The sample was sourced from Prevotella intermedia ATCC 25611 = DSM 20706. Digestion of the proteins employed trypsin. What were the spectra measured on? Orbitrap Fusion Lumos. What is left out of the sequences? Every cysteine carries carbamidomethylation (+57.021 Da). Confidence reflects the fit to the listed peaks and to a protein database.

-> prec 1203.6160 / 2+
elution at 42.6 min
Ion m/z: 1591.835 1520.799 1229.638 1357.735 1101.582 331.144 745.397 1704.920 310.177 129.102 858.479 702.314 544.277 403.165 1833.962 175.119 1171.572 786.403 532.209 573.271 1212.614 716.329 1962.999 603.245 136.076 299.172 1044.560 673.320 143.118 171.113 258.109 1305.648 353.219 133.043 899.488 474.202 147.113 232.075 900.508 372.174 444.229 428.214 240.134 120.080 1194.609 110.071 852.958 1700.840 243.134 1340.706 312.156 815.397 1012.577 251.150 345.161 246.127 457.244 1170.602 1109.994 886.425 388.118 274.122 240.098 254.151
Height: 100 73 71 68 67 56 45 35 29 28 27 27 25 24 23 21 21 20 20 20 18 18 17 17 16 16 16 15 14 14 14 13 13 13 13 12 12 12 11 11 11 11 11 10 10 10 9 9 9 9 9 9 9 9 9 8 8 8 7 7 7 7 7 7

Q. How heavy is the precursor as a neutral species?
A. That works out to 2405.217 Da: (m/z − 1.00728) × 2.

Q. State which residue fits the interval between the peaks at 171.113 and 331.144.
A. The two peaks differ by 160.031; this matches cysteine (C) with carbamidomethylation, residue mass 160.031.

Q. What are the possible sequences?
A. VACLEEIAYKQGWISNQQLR (99%)

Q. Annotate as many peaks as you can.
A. 133.043 is imm(C(cam)), 136.076 is imm(Y), 143.118 is a2, 171.113 is b2, 175.119 is y1, 232.075 is int(AC), 243.134 is int(LE), 246.127 is int(CL-CO), 274.122 is int(CL), 331.144 is b3, 345.161 is int(ACL), 372.174 is int(LEE), 403.165 is int(CLE), 444.229 is b4, 474.202 is int(ACLE), 532.209 is int(CLEE), 573.271 is b5, 702.314 is b6, 745.397 is y6, 815.397 is b7, 852.958 is y14^2+, 858.479 is y7, 1044.560 is y8, 1101.582 is y9, 1194.609 is precursor-H2O^2+, 1212.614 is y10-NH3, 1229.638 is y10, 1305.648 is b11, 1340.706 is y11-NH3, 1357.735 is y11, 1520.799 is y12, 1591.835 is y13, 1704.920 is y14, 1833.962 is y15, 1962.999 is y16
Another precursor seems to contribute: AVQEMM(ox)DSENKDLLIESFYK (2+, m/z 1203.56): 147.113 is y1, 299.172 is b3, 310.177 is y2, 428.214 is b4, 457.244 is y3, 544.277 is y4, 673.320 is y5, 786.403 is y6, 899.488 is y7, 1012.577 is y8, 1700.840 is y14